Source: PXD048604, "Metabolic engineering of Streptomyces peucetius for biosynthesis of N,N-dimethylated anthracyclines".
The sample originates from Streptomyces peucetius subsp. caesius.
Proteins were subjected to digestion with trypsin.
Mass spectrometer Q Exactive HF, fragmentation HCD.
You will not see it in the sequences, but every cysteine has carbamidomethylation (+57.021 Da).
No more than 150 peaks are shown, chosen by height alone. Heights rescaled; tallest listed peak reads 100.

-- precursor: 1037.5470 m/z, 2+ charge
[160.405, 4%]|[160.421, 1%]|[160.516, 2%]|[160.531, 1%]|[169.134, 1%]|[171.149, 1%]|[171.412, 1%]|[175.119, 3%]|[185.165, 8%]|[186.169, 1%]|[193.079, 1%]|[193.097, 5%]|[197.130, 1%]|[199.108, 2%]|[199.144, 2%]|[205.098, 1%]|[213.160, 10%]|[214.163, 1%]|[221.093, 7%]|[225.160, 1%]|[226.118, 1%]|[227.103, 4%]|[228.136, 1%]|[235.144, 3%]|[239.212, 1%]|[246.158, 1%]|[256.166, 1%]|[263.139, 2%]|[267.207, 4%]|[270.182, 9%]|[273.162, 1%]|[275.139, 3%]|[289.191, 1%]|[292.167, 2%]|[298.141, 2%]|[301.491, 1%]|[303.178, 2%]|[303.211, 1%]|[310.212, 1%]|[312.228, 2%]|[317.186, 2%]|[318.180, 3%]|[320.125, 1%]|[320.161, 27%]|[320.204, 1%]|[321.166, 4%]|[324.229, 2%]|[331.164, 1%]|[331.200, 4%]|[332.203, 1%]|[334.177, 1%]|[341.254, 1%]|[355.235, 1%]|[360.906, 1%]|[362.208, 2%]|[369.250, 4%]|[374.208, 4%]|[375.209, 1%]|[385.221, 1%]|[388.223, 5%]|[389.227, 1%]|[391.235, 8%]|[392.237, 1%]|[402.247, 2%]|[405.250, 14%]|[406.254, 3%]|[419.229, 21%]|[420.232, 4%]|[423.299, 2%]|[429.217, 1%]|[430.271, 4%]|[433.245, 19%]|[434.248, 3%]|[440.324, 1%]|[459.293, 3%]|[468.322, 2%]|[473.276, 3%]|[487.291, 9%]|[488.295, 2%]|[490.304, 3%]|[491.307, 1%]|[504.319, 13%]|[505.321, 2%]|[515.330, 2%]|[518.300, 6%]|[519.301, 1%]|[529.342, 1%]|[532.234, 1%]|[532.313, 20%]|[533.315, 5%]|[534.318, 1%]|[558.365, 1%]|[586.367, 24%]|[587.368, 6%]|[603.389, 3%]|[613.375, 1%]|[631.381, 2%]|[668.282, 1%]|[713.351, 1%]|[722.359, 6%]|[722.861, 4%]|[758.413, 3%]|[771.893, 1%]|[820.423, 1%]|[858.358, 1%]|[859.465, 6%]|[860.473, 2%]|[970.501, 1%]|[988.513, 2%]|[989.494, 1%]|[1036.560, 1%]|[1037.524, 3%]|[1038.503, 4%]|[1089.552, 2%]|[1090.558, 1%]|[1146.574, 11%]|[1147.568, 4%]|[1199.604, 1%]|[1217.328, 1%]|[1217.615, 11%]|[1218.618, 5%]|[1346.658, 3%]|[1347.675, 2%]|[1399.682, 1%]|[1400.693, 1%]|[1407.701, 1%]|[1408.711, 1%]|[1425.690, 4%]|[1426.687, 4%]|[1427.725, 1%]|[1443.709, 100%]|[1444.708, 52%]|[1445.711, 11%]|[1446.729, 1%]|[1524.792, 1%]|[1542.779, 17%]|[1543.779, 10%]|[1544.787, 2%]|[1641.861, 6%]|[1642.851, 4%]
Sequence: LVGYVVPEAGTETGDALVQR - 0.99
Mods: none
Chemical formula: C91H148N24O31
Theoretical neutral mass: 2073.0742 Da
Mass error: +2.5 ppm
Explained intensity: 79%
Cleavages seen: 17 of 19
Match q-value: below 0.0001
Explained peaks:
169.134  int. VP-28
171.149  int. VV-28
175.119  y(1)
185.165  a(2)
186.169  a(2) 13C
193.097  int. GY-28
197.130  int. VP
199.108  int. PE-28
199.144  int. VV
213.160  b(2)
214.163  b(2) 13C
221.093  int. GY
227.103  int. PE
228.136  int. VQ
235.144  int. YV-28
263.139  int. YV
270.182  b(3)
298.141  int. PEA
303.178  y(2)
320.161  int. VGY
321.166  int. VGY 13C
362.208  int. YVV
385.221  y(3)-17
402.247  y(3)
405.250  a(4)
406.254  a(4) 13C
419.229  int. VGYV
420.232  int. VGYV 13C
433.245  b(4)
434.248  b(4) 13C
504.319  a(5)
505.321  a(5) 13C
515.330  y(4)
532.313  b(5)
533.315  b(5) 13C
534.318  b(5) 13C2
586.367  y(5)
587.368  y(5) 13C
603.389  a(6)
613.375  b(6)-18
631.381  b(6)
713.351  y(14)-18^2+
722.359  y(14)^2+
722.861  y(14)^2+ 13C
758.413  y(7)
771.893  y(15)^2+
859.465  y(8)
860.473  y(8) 13C
970.501  y(9)-18
988.513  y(9)
1089.552  y(10)
1090.558  y(10) 13C
1146.574  y(11)
1147.568  y(11) 13C
1199.604  y(12)-18
1217.615  y(12)
1218.618  y(12) 13C
1346.658  y(13)
1425.690  y(14)-18
1426.687  y(14)-18 13C
1443.709  y(14)
1444.708  y(14) 13C
1445.711  y(14) 13C2
1542.779  y(15)
1543.779  y(15) 13C
1544.787  y(15) 13C2
1641.861  y(16)
1642.851  y(16) 13C